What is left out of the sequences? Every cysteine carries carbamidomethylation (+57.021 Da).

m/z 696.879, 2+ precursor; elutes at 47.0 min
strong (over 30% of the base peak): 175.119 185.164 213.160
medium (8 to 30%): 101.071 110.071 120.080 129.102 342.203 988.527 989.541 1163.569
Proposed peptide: VLEFEETLTRR [high]
Theoretical neutral mass: 1391.7409 Da
Explained intensity: 72%
Bond coverage: 3 of 10
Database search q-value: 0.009
Measured neutral mass: 1391.743 Da
Stretches of unproven order: V1-L2, F4-R10
Peak labels: 120.080 immonium F, 175.119 y1+, 185.164 a2+, 213.160 b2+, 342.203 b3+, 1163.569 y9-NH3+

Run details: The biological source of the sample is Microbacterium sp. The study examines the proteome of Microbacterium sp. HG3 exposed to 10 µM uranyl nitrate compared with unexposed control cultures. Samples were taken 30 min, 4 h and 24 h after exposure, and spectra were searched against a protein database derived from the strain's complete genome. The sample: strain: HG3. Protein cleavage by trypsin. Spectrometer: Q Exactive HF.